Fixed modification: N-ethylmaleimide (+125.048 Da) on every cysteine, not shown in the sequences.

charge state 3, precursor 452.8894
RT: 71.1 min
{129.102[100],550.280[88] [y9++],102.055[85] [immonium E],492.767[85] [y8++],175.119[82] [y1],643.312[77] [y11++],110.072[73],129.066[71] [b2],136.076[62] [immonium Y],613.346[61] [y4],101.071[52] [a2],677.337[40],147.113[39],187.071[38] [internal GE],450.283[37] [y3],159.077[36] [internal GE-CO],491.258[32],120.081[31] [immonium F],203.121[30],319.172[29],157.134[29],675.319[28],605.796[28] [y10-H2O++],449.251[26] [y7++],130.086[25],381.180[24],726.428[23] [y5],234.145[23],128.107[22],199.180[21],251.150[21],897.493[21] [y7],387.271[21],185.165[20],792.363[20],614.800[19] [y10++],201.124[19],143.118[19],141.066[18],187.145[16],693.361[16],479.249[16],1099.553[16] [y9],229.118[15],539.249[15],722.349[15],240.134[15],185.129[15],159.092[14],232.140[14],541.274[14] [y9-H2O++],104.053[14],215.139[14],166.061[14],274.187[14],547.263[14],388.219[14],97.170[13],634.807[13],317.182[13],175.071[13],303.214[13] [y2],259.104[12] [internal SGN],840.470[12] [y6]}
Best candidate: AGEDSGNLYFKR
How sure: 99%
Modifications: none
Elemental formula: C59H89N17O20
Calculated mass: 1355.6470 Da
Precursor mass error: -0.4 ppm
Matched intensity: 51%
Backbone bonds with an ion: 11 of 11
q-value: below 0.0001
Neutral mass: 1355.646 Da

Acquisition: The sample is from Drosophila melanogaster. Recorded for this sample: strain: S2R+; material: cells; genotype: control knockdown (lacZ dsRNA). Cleaved with trypsin. Recorded with HCD fragmentation (instrument: Q Exactive Plus).